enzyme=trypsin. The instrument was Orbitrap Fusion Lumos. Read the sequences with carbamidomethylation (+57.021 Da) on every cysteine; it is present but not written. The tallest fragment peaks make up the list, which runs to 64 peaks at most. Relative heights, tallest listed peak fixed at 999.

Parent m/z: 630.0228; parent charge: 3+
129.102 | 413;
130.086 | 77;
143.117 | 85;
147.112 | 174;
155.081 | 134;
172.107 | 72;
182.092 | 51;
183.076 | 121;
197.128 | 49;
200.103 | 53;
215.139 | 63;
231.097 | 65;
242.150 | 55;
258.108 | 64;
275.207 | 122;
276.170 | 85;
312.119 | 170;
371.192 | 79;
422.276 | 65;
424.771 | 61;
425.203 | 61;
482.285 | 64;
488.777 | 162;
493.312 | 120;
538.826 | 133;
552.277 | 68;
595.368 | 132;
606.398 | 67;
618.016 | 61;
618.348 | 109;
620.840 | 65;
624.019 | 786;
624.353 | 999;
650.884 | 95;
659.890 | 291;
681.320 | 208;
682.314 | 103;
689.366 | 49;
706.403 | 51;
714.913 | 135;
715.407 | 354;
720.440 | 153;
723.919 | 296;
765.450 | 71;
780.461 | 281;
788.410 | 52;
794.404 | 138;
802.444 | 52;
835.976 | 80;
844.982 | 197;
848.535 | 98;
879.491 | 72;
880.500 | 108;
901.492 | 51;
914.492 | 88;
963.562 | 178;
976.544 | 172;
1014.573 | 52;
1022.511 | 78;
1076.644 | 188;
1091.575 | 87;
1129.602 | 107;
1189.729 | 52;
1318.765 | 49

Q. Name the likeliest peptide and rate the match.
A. QAELQEILDKNIAFKK - very high

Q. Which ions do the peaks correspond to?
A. y_1 147.112 | y_2 275.207 | y_3 422.276 | y_4 493.312 | y_5 606.398 | y_6 720.440 | y_7 848.535 | y_7²⁺ 424.771 | y_8 963.562 | y_8²⁺ 482.285 | y_9 1076.644 | y_9²⁺ 538.826 | y_10 1189.729 | y_10²⁺ 595.368 | y_11 1318.765 | y_11²⁺ 659.890 | y_12²⁺ 723.919 | y_13²⁺ 780.461 | y_14²⁺ 844.982 | y_15²⁺ 880.500 | b_2 200.103 | y_1-H2O 129.102 | y_1-NH3 130.086 | y_11-H2O²⁺ 650.884 | y_12-H2O²⁺ 714.913 | y_12-NH3²⁺ 715.407 | y_14-H2O²⁺ 835.976 | b_2-H2O 182.092 | b_2-NH3 183.076 | b_3-NH3 312.119 | b_4-NH3 425.203 | b_5-H2O 552.277 | b_6-H2O 681.320 | b_7-H2O 794.404 | b_9-H2O 1022.511 | b_12-H2O²⁺ 689.366 | a_2 172.107 | parent-H2O³⁺ 624.019 | parent-NH3³⁺ 624.353 | internal LQ 242.150 | internal QE 258.108 | internal FK 276.170 | internal ELQ 371.192

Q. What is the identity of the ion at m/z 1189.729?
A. You are looking at y_10 at m/z 1189.729, which corresponds to the last 10 residues (ILDKNIAFKK), charge 1+.

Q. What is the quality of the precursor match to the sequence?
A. The m/z calculates to 630.0228, so the error is 0.0 ppm.

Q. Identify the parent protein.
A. OmpH family outer membrane protein (CTM59_06875, A0A2M8TPC8), residues 89 to 104 (shared; other genes: 11).